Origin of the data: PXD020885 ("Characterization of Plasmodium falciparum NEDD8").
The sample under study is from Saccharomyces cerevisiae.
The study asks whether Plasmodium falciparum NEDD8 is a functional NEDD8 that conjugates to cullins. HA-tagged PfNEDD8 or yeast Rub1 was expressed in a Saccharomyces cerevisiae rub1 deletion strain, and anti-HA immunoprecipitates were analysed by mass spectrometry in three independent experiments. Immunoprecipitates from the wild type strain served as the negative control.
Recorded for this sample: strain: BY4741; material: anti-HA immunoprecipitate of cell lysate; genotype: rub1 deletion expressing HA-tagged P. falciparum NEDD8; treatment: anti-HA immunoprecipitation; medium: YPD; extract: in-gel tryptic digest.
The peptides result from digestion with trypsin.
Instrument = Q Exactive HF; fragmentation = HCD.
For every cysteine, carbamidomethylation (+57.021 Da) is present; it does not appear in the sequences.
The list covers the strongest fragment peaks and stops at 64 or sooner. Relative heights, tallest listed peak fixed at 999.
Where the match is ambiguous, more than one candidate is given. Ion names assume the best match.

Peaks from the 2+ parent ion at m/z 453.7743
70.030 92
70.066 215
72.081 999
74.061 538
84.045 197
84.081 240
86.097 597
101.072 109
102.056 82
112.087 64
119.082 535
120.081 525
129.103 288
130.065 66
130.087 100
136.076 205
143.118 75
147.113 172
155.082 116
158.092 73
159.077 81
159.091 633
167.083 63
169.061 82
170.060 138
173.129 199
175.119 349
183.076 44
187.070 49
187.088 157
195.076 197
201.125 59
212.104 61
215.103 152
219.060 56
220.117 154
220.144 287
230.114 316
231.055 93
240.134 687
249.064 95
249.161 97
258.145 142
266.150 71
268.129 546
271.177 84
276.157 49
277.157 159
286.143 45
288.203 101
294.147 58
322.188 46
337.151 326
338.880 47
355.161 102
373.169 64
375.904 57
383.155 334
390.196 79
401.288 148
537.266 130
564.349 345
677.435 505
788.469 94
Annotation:
175.12 y1 +R
288.20 y2 +L
401.29 y3 +L
564.35 y4 +Y
677.44 y5 +L
230.11 b2 +TQ
158.09 y1-NH3
271.18 y2-NH3
788.47 y6-NH3
212.10 b2-H2O
74.06 a1
84.05 Imm-Q-NH3
86.10 Imm-L/I
101.07 Imm-Q
112.09 Imm-R-NH3
136.08 Imm-Y
Peptide candidates:
* TQLYLLR (prob. 0.99)
Formula: C42H71N11O11; Calculated monoisotopic mass: 905.5335 Da; Bond coverage: 5 of 6; Source protein: Glutamate synthase [NADH] (GLT1, Q12680); Protein positions: 208-214; Taxon: Saccharomyces cerevisiae; Precursor neutral mass: 905.534 Da